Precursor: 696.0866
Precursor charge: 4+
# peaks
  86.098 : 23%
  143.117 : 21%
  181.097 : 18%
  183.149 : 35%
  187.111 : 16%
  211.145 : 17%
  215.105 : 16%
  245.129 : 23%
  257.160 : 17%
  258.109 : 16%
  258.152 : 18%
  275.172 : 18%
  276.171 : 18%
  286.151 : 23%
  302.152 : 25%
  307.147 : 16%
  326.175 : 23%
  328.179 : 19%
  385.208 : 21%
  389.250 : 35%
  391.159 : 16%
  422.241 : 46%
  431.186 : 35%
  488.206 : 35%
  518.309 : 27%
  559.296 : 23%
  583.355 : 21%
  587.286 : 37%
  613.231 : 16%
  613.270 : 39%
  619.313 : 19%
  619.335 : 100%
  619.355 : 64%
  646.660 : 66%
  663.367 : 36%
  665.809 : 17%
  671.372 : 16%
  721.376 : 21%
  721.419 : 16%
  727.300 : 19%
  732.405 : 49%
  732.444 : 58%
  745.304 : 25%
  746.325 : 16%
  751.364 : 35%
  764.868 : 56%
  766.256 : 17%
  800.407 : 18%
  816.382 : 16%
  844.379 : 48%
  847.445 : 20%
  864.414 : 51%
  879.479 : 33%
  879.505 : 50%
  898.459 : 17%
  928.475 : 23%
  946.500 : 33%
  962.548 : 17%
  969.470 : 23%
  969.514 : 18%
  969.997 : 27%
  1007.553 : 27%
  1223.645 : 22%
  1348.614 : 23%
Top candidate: EQPFGEGVPLDGDDPEHIQWIFQK, good
Formula: C127H181N31O40 | Monoisotopic mass: 2780.3082 Da | Explained intensity: 27% | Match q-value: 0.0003 | Protein's organism: Homo sapiens | Observed mass: 2780.317 Da | Stretches of unproven order: E1-Q2, P3-G7, P9-L10, D11-D14, P15-H17, I18-I21, Q23-K24
Peak annotations: 86.098 [immonium L/I], 257.160 [y_2-H2O], 258.109 [b_2], 275.172 [y_2], 302.152 [internal PFG], 391.159 [internal FGEG], 422.241 [y_3], 587.286 [internal PFGEGV], 646.660 [y_16³⁺], 663.367 [y_10²⁺], 727.300 [b_7-H2O], 745.304 [b_7], 844.379 [b_8], 864.414 [y_14²⁺], 962.548 [y_7], 969.470 [y_16²⁺]

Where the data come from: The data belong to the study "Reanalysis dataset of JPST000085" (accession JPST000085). The sample originates from Homo sapiens. Deep single-shot proteome profiling of a human induced pluripotent stem cell line using a two-meter monolithic silica C18 capillary column without prefractionation. There are no experimental groups; runs appear to be repeated analyses of three samples. Proteins were cut into peptides with trypsin. MS/MS acquired on TripleTOF 5600.